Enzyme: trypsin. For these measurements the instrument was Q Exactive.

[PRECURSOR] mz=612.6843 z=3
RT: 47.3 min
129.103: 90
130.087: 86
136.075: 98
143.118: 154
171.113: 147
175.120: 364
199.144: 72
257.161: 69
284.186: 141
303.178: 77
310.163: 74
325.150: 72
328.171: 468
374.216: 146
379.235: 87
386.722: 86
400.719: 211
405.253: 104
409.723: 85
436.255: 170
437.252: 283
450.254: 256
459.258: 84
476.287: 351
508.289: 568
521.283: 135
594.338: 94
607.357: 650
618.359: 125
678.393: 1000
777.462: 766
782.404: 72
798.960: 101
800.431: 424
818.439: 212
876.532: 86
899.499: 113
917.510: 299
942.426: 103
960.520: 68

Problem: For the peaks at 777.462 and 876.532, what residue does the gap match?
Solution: The gap equals 99.070 and corresponds to valine (V), which has a residue mass of 99.068.

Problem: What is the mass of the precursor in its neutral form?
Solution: Subtract 1.00728 from the m/z and multiply the result by 3: 1835.031 Da.

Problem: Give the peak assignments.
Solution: 175.120 is y1, 437.252 is y3, 508.289 is y4, 607.357 is y5, 678.393 is y6, 777.462 is y7, 876.532 is y8, 798.960 is y16^2, 618.359 is b7, 960.520 is b11, 257.161 is y2-17, 143.118 is internal VA-28, 171.113 is internal VA, 199.144 is internal VV, 379.235 is internal PPLA, 405.253 is internal PPPL, 476.287 is internal PPPLA, 136.075 is Y immonium

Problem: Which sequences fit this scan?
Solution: AAPPPLAPSGTVVAVAYVR, probability 0.99

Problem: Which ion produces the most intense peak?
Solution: m/z 678.393 is assigned as y6, that is, the last 6 residues (AVAYVR), charge 1+.

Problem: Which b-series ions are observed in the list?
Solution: b7 and b11.